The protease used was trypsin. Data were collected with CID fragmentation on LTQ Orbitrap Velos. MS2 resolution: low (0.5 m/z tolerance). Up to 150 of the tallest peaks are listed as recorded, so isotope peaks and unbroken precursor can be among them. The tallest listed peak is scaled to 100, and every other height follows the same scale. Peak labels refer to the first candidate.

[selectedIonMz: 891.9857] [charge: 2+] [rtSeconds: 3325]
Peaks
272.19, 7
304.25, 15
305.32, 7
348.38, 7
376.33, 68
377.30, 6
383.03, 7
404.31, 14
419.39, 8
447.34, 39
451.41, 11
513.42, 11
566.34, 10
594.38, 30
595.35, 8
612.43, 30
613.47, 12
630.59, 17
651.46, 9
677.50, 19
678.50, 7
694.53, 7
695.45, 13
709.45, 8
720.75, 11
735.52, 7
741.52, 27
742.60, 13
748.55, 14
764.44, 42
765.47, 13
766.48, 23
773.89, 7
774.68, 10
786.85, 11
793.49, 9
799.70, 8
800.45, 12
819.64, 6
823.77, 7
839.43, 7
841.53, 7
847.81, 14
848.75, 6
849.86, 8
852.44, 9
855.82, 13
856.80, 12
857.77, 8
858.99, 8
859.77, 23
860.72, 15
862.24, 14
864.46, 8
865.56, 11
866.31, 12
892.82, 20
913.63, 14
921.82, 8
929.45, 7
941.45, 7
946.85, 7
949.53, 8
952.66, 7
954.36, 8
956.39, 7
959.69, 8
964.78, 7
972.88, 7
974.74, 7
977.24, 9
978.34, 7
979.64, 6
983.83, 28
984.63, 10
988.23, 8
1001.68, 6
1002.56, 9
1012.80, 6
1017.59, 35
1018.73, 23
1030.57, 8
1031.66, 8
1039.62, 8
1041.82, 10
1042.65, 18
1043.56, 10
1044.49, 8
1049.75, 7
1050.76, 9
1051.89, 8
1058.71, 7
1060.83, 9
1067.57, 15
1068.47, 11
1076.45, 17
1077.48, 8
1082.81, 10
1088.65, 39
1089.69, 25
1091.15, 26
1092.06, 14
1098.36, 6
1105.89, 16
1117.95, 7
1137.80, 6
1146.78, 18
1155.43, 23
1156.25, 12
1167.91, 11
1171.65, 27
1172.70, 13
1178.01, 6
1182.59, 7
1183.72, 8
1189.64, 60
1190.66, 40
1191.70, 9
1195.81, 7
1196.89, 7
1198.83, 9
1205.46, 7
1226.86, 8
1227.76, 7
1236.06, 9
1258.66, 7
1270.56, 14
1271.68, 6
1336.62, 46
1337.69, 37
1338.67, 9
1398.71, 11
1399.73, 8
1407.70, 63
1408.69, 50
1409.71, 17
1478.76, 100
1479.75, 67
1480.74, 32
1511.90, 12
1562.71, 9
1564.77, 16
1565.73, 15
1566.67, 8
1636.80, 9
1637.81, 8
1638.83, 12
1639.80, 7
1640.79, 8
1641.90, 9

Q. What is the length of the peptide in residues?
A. Its length is 13 residues.

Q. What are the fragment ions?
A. 272.19 [y2], 513.42 [y4], 612.43 [y5], 741.52 [y6], 1017.59 [y8], 1088.65 [y9], 1189.64 [y10], 1336.62 [y11], 1407.70 [y12], 376.33 [b1], 447.34 [b2], 594.38 [b3], 695.45 [b4], 766.48 [b5], 913.63 [b6], 1042.65 [b7], 1171.65 [b8], 1398.71 [b10], 1511.90 [b11], 677.50 [b4-H2O], 748.55 [b5-H2O], 348.38 [a1], 419.39 [a2], 566.34 [a3], 377.30 [b1+i], 595.35 [b3+i], 613.47 [y5+i], 678.50 [b4-H2O+i], 742.60 [y6+i], 1018.73 [y8+i], 1043.56 [b7+i], 1089.69 [y9+i], 1172.70 [b8+i], 1190.66 [y10+i], 1337.69 [y11+i], 1399.73 [b10+i], 1408.69 [y12+i]

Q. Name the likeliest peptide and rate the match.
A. [+304.2054]-AAFTAFEEVQLPR
How sure: 0.99

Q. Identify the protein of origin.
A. Uncharacterized protein RGD1310931_predicted (Ccdc124, A6K9Y9, Rattus norvegicus), residues 165 to 177.

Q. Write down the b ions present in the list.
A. b1, b2, b3, b4, b5, b6, b7, b8, b10 and b11.